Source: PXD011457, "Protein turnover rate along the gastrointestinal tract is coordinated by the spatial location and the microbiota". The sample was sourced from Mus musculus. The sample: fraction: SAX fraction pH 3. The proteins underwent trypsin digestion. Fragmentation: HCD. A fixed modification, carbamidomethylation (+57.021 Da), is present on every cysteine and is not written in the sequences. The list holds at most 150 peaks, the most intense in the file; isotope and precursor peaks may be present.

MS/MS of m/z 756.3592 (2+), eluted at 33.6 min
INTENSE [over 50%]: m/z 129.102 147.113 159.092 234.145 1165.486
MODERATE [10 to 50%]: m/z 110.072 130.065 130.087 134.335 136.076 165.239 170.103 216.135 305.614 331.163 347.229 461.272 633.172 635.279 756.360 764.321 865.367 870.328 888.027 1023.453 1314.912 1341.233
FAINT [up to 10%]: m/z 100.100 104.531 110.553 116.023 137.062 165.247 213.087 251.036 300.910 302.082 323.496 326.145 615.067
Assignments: 147.11 y1 | 234.15 y2 | 347.23 y3 | 461.27 y4 | 635.28 b5 | 764.32 b6 | 865.37 b7 | 1165.49 b9 | 129.10 y1-H2O | 130.09 y1-NH3 | 216.14 y2-H2O | 326.15 b3-NH3 | 756.36 prec^2 | 136.08 imm(Y) | 159.09 imm(W)
Candidates, best first:
1) GREYEETWNLSK - near certain, 99%
Elemental formula: C66H98N18O23
Precursor error: -0.9 ppm
Share of listed intensity explained: 68%
Cleavages seen: 7 of 11
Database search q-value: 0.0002
Order not shown by the fragments: G1-E5